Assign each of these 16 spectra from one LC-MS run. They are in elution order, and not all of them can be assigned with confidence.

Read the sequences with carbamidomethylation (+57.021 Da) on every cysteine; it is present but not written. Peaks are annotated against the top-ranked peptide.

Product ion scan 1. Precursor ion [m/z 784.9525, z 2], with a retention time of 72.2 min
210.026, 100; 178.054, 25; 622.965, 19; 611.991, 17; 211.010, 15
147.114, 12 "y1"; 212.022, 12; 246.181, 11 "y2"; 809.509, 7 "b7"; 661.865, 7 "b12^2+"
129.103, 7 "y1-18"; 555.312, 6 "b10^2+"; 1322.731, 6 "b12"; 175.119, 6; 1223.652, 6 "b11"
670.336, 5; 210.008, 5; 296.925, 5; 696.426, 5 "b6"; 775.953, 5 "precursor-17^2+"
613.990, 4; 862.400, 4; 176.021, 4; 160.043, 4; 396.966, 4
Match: RQVIAQIGNENVVK picked at isotope +1 [0.90]
Neutral mass: 1567.890 Da (M+1 peak)

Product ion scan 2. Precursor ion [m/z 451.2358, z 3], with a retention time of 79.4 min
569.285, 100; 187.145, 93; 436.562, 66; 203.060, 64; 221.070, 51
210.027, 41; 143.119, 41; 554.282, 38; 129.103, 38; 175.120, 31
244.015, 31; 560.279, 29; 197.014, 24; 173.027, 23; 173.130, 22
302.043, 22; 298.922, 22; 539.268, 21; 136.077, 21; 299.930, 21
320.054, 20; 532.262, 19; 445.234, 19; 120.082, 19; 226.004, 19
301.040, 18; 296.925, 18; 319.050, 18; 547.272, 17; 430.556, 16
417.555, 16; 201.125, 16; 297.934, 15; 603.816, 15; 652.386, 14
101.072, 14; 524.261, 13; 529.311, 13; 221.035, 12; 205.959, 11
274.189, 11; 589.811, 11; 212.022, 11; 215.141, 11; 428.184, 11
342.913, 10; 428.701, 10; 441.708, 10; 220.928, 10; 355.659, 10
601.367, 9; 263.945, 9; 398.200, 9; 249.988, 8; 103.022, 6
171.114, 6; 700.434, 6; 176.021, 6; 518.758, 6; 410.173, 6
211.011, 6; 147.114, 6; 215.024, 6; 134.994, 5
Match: no reliable match
Neutral mass: 1350.686 Da

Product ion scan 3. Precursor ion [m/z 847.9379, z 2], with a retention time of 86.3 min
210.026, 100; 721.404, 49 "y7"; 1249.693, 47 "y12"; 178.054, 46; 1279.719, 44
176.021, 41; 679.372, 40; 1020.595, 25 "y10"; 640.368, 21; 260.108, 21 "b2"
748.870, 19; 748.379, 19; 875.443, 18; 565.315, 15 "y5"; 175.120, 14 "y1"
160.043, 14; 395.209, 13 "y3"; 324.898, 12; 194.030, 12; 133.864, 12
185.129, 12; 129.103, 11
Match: VCNATQSLVGVGIGYR picked at isotope +1 [0.90]
Neutral mass: 1693.861 Da (M+1 peak)

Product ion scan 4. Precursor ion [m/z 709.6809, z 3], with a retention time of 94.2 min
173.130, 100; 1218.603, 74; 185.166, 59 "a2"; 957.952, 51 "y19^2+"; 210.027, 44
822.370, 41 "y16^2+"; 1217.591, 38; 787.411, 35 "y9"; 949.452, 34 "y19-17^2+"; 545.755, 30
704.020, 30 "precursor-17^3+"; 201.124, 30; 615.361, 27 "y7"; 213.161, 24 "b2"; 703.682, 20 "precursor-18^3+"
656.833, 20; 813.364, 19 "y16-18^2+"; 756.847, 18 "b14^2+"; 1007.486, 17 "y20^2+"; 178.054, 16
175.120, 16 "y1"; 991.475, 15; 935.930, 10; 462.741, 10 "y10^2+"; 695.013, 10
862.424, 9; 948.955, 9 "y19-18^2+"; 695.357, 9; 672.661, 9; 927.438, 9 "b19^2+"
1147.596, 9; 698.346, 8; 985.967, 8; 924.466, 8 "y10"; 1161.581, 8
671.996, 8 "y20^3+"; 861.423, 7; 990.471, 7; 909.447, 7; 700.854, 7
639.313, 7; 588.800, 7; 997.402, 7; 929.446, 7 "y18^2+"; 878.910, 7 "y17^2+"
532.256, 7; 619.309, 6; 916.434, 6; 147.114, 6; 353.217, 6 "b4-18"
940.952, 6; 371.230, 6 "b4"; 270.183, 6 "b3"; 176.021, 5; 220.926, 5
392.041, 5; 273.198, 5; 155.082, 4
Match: IVGTIPNMPEIHGDGAGVGVR + a calcium ion in place of two protons (+37.947 Da) (site open) [0.90]
Neutral mass: 2126.021 Da

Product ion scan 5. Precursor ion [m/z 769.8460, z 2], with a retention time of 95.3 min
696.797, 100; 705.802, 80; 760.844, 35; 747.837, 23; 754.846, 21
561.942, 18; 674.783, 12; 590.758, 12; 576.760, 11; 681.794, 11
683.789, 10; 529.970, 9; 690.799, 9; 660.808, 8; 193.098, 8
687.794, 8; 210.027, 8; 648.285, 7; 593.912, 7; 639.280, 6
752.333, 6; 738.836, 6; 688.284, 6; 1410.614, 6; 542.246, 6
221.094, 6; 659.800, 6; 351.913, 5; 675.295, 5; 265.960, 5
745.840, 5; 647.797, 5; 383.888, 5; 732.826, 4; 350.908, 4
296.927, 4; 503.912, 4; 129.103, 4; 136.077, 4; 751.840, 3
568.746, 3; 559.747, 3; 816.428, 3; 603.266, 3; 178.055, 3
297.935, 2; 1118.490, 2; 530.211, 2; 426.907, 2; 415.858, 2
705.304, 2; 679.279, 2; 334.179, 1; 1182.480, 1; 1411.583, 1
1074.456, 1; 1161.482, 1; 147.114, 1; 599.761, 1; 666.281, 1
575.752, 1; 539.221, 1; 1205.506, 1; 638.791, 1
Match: not identified
Neutral mass: 1537.677 Da

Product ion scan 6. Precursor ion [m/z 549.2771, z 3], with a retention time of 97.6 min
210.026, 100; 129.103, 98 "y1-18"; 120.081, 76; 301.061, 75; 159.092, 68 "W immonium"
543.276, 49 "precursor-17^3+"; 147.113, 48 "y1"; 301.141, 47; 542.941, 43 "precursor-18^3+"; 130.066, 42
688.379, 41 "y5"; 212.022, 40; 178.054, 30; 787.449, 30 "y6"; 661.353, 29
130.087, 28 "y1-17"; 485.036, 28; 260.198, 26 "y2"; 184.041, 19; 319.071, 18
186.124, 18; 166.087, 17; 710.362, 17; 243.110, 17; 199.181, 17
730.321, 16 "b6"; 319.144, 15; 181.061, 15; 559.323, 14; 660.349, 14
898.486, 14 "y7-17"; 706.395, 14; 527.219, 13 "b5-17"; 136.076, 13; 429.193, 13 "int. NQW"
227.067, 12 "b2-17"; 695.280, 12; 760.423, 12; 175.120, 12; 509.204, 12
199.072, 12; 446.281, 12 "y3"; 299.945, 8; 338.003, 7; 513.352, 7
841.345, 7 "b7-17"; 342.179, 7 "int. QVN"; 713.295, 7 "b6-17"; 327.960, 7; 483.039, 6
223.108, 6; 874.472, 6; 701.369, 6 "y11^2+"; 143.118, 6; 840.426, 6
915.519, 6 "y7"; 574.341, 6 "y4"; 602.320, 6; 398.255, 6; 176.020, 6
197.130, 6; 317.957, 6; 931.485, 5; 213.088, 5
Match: QDDGKWQVNQWLK picked at isotope +1 [0.99]
Neutral mass: 1644.809 Da (M+1 peak)

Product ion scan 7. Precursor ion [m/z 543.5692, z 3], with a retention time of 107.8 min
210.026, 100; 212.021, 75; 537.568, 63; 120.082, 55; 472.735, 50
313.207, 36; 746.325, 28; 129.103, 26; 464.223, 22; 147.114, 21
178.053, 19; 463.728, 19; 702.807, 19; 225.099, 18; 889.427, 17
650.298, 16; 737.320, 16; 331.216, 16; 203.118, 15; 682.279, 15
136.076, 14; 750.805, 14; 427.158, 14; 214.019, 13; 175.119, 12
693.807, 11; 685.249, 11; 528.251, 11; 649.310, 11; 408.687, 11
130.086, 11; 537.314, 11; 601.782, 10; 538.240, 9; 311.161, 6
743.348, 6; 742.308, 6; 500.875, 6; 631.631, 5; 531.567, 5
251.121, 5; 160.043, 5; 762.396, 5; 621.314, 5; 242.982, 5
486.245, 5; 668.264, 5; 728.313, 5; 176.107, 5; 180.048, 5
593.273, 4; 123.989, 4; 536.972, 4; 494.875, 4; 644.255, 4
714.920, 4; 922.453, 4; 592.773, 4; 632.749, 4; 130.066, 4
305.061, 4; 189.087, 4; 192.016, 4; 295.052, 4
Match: no reliable match
Neutral mass: 1627.686 Da

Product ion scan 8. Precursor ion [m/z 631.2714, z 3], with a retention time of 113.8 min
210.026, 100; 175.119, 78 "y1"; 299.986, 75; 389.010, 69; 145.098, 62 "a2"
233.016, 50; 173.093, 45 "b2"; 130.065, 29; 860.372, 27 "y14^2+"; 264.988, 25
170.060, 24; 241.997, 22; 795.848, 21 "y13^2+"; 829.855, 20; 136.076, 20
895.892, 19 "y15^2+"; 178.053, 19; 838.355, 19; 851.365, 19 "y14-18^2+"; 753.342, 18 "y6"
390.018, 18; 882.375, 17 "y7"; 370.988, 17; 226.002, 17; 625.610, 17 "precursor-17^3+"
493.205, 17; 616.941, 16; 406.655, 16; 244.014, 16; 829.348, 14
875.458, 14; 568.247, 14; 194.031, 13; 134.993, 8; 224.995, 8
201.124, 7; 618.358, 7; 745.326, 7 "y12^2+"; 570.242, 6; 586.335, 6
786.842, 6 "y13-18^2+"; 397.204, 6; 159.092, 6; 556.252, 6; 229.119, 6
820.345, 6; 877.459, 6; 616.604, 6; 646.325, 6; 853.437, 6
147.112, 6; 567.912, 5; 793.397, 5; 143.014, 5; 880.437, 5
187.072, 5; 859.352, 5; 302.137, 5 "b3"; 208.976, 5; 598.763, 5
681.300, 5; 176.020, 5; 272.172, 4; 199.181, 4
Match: TAETELEVVEGMQFDR, carrying a calcium ion in place of two protons (+37.947 Da) at an undetermined site [0.40]
Neutral mass: 1890.792 Da

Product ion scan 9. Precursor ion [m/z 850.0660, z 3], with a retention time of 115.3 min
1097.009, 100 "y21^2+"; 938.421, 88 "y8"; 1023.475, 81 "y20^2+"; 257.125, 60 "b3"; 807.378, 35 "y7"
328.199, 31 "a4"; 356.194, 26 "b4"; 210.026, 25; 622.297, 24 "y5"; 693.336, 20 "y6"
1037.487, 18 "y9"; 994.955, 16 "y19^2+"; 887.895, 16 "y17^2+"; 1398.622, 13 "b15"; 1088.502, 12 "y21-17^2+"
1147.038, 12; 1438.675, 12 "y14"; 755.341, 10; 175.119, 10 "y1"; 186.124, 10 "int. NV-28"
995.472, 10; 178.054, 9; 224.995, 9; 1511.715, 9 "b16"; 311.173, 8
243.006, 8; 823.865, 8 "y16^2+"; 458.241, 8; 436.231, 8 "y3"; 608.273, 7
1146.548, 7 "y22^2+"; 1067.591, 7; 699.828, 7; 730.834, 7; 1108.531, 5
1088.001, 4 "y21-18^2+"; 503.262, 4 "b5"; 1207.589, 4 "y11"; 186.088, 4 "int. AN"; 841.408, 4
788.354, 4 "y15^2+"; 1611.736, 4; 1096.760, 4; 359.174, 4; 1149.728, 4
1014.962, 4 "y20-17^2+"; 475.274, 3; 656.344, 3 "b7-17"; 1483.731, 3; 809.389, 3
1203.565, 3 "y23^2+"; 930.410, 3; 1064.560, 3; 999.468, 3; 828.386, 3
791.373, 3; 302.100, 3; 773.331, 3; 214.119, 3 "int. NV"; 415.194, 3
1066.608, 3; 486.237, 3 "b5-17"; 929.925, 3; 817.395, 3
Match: AANVFGLTQADGSSGLVMNAGENFR and a sodium ion in place of a proton (+21.982 Da), position not fixed by the fragments [0.90]
Neutral mass: 2547.176 Da

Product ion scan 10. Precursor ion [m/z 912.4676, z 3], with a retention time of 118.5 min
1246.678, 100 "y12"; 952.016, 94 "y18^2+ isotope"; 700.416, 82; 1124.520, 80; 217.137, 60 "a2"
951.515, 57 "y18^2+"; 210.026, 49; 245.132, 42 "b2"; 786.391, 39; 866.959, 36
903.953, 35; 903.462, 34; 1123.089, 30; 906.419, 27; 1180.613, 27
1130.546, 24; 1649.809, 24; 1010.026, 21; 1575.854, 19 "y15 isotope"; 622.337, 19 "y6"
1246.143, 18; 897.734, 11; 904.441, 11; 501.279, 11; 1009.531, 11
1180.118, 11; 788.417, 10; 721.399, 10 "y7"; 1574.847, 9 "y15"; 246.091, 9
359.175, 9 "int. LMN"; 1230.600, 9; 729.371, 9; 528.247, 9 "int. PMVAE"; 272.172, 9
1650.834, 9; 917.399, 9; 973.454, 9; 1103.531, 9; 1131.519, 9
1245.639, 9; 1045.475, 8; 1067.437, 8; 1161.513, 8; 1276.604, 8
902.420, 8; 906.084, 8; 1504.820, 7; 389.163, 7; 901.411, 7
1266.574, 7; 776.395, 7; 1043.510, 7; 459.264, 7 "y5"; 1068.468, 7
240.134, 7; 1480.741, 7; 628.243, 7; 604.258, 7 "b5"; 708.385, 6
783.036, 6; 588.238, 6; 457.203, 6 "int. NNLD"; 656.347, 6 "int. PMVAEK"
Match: MLMNNLDPMVAEKPSELVVYGGIGR picked at isotope +2 [0.85]
Neutral mass: 2734.381 Da (M+2 peak)

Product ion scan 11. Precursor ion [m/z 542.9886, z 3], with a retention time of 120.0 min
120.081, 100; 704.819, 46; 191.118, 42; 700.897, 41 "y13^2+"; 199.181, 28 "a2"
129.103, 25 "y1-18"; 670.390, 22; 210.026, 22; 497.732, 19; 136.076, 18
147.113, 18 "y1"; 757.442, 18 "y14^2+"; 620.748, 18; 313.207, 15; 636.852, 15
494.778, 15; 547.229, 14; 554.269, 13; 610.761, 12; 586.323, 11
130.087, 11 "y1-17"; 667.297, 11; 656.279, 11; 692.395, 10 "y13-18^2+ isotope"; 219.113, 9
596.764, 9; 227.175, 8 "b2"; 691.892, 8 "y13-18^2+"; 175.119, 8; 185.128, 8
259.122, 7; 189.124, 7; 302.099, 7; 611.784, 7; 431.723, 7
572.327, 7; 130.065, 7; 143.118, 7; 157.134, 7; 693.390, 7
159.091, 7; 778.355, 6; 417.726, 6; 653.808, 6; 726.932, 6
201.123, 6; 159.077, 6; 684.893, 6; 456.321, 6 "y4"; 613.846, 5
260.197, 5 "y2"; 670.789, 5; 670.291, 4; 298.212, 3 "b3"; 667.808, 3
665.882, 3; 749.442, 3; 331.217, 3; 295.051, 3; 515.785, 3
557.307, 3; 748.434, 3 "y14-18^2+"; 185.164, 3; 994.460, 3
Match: LLALLDGQPVIPVLK + a calcium ion in place of two protons (+37.947 Da) (site open) [0.40]
Neutral mass: 1625.944 Da

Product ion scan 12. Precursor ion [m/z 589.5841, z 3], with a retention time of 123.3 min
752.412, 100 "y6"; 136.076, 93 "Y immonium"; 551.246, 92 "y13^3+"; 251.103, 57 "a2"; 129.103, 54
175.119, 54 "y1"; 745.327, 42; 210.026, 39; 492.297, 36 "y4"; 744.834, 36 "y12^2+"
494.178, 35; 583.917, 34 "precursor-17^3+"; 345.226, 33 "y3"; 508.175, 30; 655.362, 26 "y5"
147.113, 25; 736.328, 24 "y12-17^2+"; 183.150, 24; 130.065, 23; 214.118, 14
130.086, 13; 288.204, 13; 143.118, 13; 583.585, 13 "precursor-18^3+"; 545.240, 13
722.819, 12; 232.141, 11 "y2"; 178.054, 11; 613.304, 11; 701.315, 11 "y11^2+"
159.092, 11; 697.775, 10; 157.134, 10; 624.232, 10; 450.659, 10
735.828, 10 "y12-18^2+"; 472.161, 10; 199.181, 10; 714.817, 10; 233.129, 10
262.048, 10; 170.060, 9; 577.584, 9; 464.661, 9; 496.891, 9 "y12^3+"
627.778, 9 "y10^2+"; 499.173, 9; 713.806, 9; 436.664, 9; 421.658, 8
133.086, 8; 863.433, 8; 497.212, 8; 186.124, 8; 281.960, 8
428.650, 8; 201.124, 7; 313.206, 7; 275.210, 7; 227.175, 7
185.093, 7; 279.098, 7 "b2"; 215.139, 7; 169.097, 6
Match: DYSFSFTEPYFLGR + a calcium ion in place of two protons (+37.947 Da) (site open) [0.90]
Neutral mass: 1765.730 Da

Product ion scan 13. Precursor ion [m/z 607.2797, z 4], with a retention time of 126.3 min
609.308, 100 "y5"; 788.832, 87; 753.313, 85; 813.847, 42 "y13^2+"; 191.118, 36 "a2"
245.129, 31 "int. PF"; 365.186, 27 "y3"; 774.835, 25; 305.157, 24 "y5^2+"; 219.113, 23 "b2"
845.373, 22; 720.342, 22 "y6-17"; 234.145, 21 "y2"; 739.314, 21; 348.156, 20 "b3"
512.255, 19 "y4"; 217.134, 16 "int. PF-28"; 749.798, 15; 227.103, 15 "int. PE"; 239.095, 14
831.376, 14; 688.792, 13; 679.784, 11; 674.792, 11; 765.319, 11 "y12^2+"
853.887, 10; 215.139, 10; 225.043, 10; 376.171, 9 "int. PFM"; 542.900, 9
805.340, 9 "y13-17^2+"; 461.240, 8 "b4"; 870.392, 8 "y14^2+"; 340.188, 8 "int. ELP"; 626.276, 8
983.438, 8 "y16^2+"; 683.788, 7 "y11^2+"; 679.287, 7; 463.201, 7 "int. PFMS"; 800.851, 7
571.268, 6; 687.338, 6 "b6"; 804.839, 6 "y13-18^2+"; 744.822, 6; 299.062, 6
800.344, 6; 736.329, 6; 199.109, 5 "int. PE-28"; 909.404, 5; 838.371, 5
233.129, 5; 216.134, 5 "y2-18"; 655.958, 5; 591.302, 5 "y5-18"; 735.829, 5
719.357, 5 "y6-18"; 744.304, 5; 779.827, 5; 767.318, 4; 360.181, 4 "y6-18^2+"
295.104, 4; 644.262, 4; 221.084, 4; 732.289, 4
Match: AFELPELPYDYEALQPFMSK with a calcium ion in place of two protons (+37.947 Da); the site is not settled [0.90]
Neutral mass: 2425.090 Da

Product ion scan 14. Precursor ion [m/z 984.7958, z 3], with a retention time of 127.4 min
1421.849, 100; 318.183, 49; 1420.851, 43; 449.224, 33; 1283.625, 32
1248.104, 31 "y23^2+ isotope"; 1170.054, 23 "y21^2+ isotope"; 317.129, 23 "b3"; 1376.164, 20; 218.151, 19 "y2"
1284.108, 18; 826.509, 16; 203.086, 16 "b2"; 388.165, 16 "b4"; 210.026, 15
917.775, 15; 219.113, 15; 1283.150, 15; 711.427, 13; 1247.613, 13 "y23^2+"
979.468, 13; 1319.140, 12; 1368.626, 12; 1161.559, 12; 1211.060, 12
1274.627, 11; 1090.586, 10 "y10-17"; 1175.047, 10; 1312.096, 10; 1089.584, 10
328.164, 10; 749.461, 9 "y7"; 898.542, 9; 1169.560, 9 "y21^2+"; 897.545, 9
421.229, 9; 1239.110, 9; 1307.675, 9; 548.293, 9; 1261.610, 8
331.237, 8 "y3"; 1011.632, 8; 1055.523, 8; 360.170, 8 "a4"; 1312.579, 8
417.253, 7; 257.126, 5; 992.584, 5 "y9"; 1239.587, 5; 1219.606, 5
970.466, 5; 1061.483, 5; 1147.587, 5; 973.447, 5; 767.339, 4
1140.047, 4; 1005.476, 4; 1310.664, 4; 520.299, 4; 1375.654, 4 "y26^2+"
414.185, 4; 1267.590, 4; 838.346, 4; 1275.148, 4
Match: AMNAAGVTEVMYEGVNIGDKDFSALIAK and a calcium ion in place of two protons (+37.947 Da), position not fixed by the fragments [0.40]
Neutral mass: 2951.366 Da

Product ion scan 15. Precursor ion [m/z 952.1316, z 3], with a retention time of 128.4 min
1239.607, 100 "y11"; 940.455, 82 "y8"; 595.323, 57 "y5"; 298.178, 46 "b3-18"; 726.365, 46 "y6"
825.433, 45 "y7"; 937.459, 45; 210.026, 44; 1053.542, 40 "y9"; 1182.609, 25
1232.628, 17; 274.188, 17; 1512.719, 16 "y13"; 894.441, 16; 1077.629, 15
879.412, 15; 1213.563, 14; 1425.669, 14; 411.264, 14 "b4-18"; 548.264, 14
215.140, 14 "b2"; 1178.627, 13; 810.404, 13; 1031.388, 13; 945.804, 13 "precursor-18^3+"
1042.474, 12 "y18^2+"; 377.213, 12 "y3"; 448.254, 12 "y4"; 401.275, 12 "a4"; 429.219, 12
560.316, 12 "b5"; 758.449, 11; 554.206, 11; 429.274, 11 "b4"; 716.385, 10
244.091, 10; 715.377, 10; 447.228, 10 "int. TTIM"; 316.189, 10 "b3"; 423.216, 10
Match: ITTIMPLPEDETSWGELDVMFATTR picked at isotope +1 [0.99]
Neutral mass: 2853.373 Da (M+1 peak)

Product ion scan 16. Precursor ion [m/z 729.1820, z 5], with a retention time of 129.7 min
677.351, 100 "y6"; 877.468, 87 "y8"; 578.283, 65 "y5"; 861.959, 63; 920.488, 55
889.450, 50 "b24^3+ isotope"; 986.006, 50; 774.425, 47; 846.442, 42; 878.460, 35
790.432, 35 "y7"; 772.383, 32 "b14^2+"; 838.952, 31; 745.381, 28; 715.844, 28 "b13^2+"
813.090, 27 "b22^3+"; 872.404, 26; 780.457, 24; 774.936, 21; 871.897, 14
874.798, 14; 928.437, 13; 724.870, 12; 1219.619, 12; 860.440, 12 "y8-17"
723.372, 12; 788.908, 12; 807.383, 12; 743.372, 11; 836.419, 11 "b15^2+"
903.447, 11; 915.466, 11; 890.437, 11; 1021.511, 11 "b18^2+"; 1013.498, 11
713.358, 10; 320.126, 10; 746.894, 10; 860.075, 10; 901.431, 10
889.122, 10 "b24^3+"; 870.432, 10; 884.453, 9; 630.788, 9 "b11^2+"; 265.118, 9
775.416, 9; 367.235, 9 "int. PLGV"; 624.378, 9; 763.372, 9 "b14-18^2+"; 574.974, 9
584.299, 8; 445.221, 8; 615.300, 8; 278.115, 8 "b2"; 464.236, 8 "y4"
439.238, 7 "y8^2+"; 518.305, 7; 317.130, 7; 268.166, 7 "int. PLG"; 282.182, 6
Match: YNTSENHKNTAVAIQEQLKPLGVEVSLVNTDTK picked at isotope +1 [0.85]
Neutral mass: 3640.874 Da (M+1 peak)

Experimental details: Protease for the digest: trypsin. Instrument used: Q Exactive.